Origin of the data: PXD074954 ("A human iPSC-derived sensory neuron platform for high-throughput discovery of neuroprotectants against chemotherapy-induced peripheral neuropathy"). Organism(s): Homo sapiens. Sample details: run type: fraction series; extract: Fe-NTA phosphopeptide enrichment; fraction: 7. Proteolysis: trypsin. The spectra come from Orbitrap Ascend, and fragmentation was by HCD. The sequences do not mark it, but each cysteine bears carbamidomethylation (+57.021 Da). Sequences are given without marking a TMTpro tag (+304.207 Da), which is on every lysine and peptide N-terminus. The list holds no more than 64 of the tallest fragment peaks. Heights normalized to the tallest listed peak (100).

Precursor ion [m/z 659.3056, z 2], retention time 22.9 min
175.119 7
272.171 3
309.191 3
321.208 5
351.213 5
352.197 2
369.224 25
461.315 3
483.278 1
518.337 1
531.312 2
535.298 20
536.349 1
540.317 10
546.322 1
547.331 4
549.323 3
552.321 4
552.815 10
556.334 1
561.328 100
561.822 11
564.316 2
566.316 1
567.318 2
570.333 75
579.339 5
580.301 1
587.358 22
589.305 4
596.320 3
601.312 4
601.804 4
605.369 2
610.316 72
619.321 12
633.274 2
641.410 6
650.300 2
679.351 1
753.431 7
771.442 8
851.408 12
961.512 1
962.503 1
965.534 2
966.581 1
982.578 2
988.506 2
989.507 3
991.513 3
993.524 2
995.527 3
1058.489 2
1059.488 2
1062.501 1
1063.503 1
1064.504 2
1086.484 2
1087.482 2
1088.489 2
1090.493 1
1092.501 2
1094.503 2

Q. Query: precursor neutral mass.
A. Using (m/z − 1.00728) × 2, the mass is 1316.597 Da.

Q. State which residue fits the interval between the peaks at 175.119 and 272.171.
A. Difference 97.052, in line with proline (P) (residue mass 97.053).

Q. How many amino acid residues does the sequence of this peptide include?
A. Peptide length = 8 residues.

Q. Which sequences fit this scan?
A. RGS(+79.97)PS(+79.97)PPR (0.99)

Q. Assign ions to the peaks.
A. 175.12 = y1, 272.17 = y2, 351.21 = y3-H2O, 352.20 = y3-NH3, 369.22 = y3, 461.32 = b1, 518.34 = b2, 535.30 = y5-H3PO4, 587.36 = b3-H3PO4, 610.32 = prec-H3PO4²⁺, 633.27 = y5, 650.30 = prec-H2O²⁺, 851.41 = b5-H3PO4

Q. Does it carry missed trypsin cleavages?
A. Yes: after R1 (1 in all).